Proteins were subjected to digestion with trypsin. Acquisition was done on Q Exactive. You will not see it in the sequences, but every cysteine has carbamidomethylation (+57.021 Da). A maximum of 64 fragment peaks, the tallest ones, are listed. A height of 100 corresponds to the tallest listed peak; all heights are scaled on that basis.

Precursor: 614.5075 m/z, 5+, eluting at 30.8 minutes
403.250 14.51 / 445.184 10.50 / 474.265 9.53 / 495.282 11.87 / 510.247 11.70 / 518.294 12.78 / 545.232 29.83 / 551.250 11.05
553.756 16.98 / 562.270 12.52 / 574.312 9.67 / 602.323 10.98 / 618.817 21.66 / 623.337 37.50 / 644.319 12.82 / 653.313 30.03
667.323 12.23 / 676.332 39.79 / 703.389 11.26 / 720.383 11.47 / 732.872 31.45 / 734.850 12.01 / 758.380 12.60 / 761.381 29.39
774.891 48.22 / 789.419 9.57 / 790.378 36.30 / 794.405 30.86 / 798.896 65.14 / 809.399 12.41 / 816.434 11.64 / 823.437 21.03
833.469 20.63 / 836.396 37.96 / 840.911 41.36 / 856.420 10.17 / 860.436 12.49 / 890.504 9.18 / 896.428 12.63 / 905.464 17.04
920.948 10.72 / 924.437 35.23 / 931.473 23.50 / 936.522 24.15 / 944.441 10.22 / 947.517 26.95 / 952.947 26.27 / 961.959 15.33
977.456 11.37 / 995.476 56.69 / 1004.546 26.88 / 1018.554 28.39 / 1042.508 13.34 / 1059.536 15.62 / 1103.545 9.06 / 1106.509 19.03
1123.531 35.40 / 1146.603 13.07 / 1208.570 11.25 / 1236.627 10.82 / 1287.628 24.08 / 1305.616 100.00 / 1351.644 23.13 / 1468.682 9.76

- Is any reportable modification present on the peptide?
  Yes, modified as follows: oxidation on M24.

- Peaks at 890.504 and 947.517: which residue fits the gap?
  Observed 57.013, residue mass 57.021, matched to glycine (G).

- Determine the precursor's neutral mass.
  By the relation M = (m/z − 1.00728) × 5, M is 3067.501 Da.

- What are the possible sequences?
  IMIHQPLGGAQGGQTDIDIQANEM[Oxidation]LHHK 99%

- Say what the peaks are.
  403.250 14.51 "unknown" / 445.184 10.50 "unknown" / 474.265 9.53 "b9²⁺" / 495.282 11.87 "b4" / 510.247 11.70 "unknown" / 518.294 12.78 "unknown" / 545.232 29.83 "unknown" / 551.250 11.05 "unknown"
553.756 16.98 "y9-NH3²⁺" / 562.270 12.52 "y9²⁺" / 574.312 9.67 "unknown" / 602.323 10.98 "b12²⁺" / 618.817 21.66 "y10²⁺" / 623.337 37.50 "b5" / 644.319 12.82 "unknown" / 653.313 30.03 "unknown"
667.323 12.23 "y11-H2O²⁺" / 676.332 39.79 "y11²⁺" / 703.389 11.26 "unknown" / 720.383 11.47 "b6" / 732.872 31.45 "y12²⁺" / 734.850 12.01 "unknown" / 758.380 12.60 "y13-CH4SO²⁺" / 761.381 29.39 "unknown"
774.891 48.22 "unknown" / 789.419 9.57 "unknown" / 790.378 36.30 "y13²⁺" / 794.405 30.86 "unknown" / 798.896 65.14 "unknown" / 809.399 12.41 "unknown" / 816.434 11.64 "b7-NH3" / 823.437 21.03 "unknown"
833.469 20.63 "b7" / 836.396 37.96 "unknown" / 840.911 41.36 "y14²⁺" / 856.420 10.17 "unknown" / 860.436 12.49 "y7-CH4SO" / 890.504 9.18 "b8" / 896.428 12.63 "y15-NH3²⁺" / 905.464 17.04 "unknown"
920.948 10.72 "unknown" / 924.437 35.23 "y7" / 931.473 23.50 "y8-CH4SO" / 936.522 24.15 "unknown" / 944.441 10.22 "unknown" / 947.517 26.95 "b9" / 952.947 26.27 "y17-H2O²⁺" / 961.959 15.33 "y17²⁺"
977.456 11.37 "y8-H2O" / 995.476 56.69 "y8" / 1004.546 26.88 "unknown" / 1018.554 28.39 "b10" / 1042.508 13.34 "unknown" / 1059.536 15.62 "y9-CH4SO" / 1103.545 9.06 "unknown" / 1106.509 19.03 "y9-NH3"
1123.531 35.40 "y9" / 1146.603 13.07 "b11" / 1208.570 11.25 "unknown" / 1236.627 10.82 "y10" / 1287.628 24.08 "y24²⁺" / 1305.616 100.00 "unknown" / 1351.644 23.13 "y11" / 1468.682 9.76 "unknown"

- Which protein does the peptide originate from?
  ATP-dependent Clp protease proteolytic subunit 5, chloroplastic (CLPP5, Q9S834), residues 215 to 242 (other genes whose proteins hold it: 1).

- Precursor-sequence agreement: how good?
  The theoretical value, m/z 614.5066, yields a relative error of +1.4 ppm.